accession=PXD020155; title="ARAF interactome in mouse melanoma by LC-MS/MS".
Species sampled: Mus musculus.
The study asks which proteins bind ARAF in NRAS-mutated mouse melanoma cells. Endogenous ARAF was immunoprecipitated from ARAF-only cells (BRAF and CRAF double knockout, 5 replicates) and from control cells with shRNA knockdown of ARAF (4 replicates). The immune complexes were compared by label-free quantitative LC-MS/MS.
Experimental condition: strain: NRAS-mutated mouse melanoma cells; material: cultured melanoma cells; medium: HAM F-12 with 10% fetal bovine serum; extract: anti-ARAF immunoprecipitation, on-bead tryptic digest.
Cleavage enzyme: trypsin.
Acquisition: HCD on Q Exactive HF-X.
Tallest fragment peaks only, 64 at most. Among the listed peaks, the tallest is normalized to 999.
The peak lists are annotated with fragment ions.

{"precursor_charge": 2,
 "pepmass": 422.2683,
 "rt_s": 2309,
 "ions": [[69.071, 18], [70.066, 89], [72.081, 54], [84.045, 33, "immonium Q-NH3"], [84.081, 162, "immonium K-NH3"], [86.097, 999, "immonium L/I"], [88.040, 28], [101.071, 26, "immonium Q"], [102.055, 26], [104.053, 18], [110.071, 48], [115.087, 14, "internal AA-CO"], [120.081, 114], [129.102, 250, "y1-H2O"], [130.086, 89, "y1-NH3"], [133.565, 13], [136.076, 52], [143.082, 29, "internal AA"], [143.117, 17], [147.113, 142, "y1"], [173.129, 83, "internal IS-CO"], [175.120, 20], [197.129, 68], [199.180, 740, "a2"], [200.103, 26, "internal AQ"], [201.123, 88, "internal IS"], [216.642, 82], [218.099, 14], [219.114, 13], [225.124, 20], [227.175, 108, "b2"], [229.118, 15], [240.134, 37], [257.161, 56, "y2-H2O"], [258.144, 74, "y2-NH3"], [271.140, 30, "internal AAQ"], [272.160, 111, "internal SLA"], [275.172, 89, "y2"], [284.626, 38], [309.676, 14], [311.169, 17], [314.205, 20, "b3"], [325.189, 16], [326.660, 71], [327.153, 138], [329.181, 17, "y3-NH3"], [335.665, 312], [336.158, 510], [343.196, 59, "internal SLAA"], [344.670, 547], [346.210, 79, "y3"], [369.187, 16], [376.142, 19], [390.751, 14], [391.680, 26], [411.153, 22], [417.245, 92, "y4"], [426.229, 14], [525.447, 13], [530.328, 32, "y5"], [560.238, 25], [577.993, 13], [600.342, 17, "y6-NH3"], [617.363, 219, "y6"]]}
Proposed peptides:
1) LISLAAQK | 0.99
Modified residues: none
Molecular formula: C38H70N10O11
Bond coverage: 6 of 7
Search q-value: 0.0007
Protein: Transcription initiation factor TFIID subunit 10 (Taf10, Q8K0H5)
Residues: 154-161
Protein's organism: Mus musculus
Measured neutral mass: 842.522 Da